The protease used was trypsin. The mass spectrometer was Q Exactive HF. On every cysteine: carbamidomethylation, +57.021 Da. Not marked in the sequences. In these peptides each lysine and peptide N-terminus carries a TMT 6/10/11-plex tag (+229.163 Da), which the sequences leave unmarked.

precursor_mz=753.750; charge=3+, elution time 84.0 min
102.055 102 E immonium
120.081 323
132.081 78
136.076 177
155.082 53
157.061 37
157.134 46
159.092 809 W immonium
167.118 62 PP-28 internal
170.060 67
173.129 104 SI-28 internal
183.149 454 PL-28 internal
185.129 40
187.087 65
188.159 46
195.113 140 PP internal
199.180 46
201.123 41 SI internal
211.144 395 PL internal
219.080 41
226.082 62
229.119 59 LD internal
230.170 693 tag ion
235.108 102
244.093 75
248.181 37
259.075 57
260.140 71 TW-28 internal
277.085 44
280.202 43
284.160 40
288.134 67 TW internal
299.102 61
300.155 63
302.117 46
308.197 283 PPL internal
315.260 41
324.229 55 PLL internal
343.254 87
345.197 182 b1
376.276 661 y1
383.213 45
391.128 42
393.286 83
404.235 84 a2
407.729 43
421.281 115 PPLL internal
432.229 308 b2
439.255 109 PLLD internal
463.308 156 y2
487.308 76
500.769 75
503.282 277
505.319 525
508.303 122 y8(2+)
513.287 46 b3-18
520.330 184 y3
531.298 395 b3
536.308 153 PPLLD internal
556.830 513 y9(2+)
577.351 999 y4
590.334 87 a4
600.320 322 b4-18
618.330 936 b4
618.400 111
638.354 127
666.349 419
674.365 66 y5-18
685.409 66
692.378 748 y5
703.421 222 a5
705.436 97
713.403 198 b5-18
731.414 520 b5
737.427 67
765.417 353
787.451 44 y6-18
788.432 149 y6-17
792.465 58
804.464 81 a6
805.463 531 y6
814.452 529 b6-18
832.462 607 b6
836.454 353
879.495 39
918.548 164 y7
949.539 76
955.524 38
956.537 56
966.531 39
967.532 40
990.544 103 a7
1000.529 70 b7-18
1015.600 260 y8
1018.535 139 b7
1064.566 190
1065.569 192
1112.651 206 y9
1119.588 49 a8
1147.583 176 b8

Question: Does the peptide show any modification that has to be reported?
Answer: No reportable modification.

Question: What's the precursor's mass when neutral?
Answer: That works out to 2258.228 Da: (m/z − 1.00728) × 3.

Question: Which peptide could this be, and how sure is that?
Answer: DSVSITWEPPLLDGGSK
Assignment confidence: secure, 99%

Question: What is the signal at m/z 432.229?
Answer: Identity of m/z 432.229: b2 - the first 2 residues (DS), charge 1+.

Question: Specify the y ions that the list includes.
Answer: y1, y2, y3, y4, y5, y6, y7, y8 and y9.

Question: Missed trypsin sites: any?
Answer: No missed sites.

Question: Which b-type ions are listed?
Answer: b1, b2, b3, b4, b5, b6, b7 and b8.